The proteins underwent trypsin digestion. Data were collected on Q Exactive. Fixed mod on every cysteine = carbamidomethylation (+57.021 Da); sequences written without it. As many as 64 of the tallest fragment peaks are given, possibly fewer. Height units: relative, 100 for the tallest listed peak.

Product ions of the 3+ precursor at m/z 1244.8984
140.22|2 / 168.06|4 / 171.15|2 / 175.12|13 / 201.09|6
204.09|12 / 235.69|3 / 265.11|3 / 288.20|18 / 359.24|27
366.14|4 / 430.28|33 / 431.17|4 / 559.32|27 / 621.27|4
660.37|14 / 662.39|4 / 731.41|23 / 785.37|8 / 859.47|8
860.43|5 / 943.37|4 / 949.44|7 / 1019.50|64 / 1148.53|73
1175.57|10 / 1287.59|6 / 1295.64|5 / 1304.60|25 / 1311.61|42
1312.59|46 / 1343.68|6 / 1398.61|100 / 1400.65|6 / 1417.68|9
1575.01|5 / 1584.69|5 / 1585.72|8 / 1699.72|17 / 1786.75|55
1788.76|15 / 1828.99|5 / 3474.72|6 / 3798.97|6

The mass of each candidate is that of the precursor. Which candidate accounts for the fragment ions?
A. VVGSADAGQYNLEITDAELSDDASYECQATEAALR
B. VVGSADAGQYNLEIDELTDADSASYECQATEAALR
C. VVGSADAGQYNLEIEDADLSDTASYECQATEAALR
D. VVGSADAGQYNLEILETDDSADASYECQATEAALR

It's A: VVGSADAGQYNLEITDAELSDDASYECQATEAALR. Count of matched b and y ions: 19 for A, 16 for B, 16 for C and 17 for D.

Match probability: 99%
Assignments:
171.15 → a_2
175.12 → y_1
201.09 → AE internal
288.20 → y_2
359.24 → y_3
430.28 → y_4
431.17 → LSDD internal
559.32 → y_5
660.37 → y_6
731.41 → y_7
785.37 → b_9
859.47 → y_8
1019.50 → y_9
1148.53 → y_10
1175.57 → b_12
1287.59 → b_13-NH3
1304.60 → b_13
1311.61 → y_11
1398.61 → y_12
1400.65 → b_14-NH3
1417.68 → b_14
1584.69 → y_14
1699.72 → y_15
1786.75 → y_16